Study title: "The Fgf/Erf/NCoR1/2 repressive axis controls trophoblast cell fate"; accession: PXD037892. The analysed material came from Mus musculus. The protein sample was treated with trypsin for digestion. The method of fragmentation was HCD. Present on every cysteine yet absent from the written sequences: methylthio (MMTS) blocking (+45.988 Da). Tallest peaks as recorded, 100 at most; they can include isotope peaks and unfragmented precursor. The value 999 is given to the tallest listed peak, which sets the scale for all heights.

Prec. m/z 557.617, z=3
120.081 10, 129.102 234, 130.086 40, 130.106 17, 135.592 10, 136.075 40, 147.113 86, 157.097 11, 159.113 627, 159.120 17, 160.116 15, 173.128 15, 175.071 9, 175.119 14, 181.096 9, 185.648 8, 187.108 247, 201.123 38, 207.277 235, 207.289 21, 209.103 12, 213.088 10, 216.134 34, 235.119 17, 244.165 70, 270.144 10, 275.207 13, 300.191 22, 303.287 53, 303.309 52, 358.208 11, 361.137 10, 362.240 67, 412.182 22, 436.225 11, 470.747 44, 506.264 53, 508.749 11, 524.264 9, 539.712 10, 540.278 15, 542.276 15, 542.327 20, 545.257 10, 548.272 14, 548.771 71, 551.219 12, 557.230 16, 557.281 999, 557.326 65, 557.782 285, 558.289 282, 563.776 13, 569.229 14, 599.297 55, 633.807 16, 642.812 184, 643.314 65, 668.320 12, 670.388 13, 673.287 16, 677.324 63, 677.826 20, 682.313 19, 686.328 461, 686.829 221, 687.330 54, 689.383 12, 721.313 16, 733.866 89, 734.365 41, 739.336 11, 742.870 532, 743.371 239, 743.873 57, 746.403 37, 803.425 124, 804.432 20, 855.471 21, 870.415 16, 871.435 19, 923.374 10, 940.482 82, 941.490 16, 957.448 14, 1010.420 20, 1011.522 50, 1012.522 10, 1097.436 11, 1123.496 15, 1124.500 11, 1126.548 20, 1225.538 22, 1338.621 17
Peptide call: SVISSADAHGGPTESKK, 0.99
Theoretical neutral mass: 1669.8271 Da
Backbone bonds with an ion: 13 of 16
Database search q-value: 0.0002
Precursor neutral mass: 1669.829 Da
Order taken from the database: S1-V2, P12-E14
Fragment matches:
* 159.11 = a2
* 742.87 = y15²⁺
* 686.33 = y14²⁺
* 187.11 = b2
* 743.37 = y15²⁺ 13C
* 129.10 = y1-H2O
* 686.83 = y14²⁺ 13C
* 642.81 = y13²⁺
* 803.43 = y8
* 733.87 = y15-H2O²⁺
* 147.11 = y1
* 940.48 = y9
* 362.24 = y3
* 643.31 = y13²⁺ 13C
* 677.32 = y14-H2O²⁺
* 743.87 = y15²⁺ 13C2
* 599.30 = y12²⁺
* 687.33 = y14²⁺ 13C2
* 506.26 = y10²⁺
* 1011.52 = y10
* 470.75 = y9²⁺
* 734.37 = y15-H2O²⁺ 13C
* 130.09 = y1-NH3
* 201.12 = int IS
* 746.40 = y7
* 216.13 = int SK
* 300.19 = b3
* 677.83 = y14-H2O²⁺ 13C
* 1126.55 = y11
* 804.43 = y8 13C
* 130.11 = y1-H2O 13C
* 941.49 = y9 13C
* 633.81 = y13-H2O²⁺
* 173.13 = int IS-CO
* 160.12 = a2 13C
* 275.21 = y2
* 563.78 = y11²⁺
* 209.10 = int AH
* 689.38 = y6
* 1012.52 = y10 13C
* 361.14 = int SSAD
* 175.07 = int SS